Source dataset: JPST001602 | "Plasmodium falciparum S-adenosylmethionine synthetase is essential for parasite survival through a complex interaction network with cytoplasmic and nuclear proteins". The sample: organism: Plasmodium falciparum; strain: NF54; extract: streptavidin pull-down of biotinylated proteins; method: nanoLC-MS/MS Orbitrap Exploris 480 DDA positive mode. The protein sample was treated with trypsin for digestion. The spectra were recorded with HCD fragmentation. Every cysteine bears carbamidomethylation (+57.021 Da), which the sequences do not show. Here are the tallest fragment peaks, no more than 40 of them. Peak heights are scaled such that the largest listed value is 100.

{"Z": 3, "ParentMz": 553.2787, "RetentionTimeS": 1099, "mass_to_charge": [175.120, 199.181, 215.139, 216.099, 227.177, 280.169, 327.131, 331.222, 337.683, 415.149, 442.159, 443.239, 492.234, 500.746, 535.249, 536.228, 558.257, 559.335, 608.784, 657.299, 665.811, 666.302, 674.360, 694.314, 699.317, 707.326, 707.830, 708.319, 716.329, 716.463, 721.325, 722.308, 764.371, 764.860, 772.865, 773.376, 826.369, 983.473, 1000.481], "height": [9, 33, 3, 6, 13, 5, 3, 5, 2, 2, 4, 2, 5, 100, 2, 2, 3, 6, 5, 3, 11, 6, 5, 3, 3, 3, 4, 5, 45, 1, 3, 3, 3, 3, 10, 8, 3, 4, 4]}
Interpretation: ILTNTDPNDDVERR [firm, 99%]
PTMs: none
Formula: C67H112N22O27
Theoretical neutral mass: 1656.8067 Da
Mass error: +4.5 ppm
Backbone bonds with an ion: 10 of 13
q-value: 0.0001
Order taken from the database: P7-D9, V11-E12
Ion assignments: 175.120 -> y1, 331.222 -> y2, 559.335 -> y4, 280.169 -> y4++, 674.360 -> y5, 337.683 -> y5++, 1000.481 -> y8, 500.746 -> y8++, 558.257 -> y9++, 608.784 -> y10++, 665.811 -> y11++, 716.329 -> y12++, 772.865 -> y13++, 227.177 -> b2, 443.239 -> y3-NH3, 492.234 -> y8-NH3++, 657.299 -> y11-NH3++, 707.326 -> y12-H2O++, 199.181 -> a2, 215.139 -> internal LT, 216.099 -> internal TN, 327.131 -> internal DPN, 442.159 -> internal DPND, 707.830 -> y12-H2O++ 13C